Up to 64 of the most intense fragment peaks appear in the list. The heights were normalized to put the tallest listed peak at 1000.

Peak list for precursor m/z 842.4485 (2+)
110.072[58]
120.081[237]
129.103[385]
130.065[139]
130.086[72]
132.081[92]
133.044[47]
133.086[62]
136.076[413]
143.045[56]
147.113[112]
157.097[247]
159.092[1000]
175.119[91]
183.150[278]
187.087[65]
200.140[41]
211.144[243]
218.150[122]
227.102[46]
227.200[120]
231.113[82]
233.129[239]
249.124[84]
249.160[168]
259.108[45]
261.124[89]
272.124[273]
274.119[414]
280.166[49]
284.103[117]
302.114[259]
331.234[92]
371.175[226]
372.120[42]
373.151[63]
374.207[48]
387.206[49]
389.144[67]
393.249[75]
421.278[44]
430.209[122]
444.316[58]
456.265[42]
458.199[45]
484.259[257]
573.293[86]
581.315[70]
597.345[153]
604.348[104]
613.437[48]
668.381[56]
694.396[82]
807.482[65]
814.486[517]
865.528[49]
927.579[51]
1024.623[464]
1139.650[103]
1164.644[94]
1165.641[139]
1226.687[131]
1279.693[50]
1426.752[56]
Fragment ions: 147.113 is y1+ +K, 218.150 is y2+ +A, 331.234 is y3+ +I, 444.316 is y4+ +I, 604.348 is y5+ +C[Carbamidomethyl], 814.486 is y7+ +PL, 1024.623 is y9+ +PL, 1139.650 is y10+ +D, 1226.687 is y11+ +S, 157.097 is b2+ +GV, 272.124 is b3+ +D, 458.199 is b4+ +W, 130.086 is y1-NH3+, 200.140 is y2-H2O+, 129.103 is a2+, 430.209 is a4+, 183.150 is int PL-CO, 211.144 is int PL, 274.119 is int WS, 302.114 is int DW, 371.175 is int PLC[Carbamidomethyl], 387.206 is int LC[Carbamidomethyl]I, 389.144 is int DWS, 421.278 is int PLPL, 484.259 is int LPLC[Carbamidomethyl], 581.315 is int PLPLC[Carbamidomethyl], 597.345 is int PLC[Carbamidomethyl]II, 668.381 is int PLC[Carbamidomethyl]IIA, 694.396 is int PLPLC[Carbamidomethyl]I, 133.044 is imm C(cam), 159.092 is imm W
Peptide: GVDWSDPLPLC[Carbamidomethyl]IIAK, confident, 99%
Elemental formula: C77H122N18O22S; Mass error: +7.3 ppm; Matched intensity: 66%; Bond coverage: 11 of 14; From protein: Complement component 4 binding protein alpha (LOC100855476, A0A8C0YYV5); Measured neutral mass: 1682.882 Da; Residues the ladder does not order: G1-V2, P7-L8, P9-L10

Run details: Sample from Canis lupus familiaris. The sample: material: serum; extract: SCX elution 100 mM NH4HCO3. The digesting enzyme was trypsin. Note that the instrument was Q Exactive.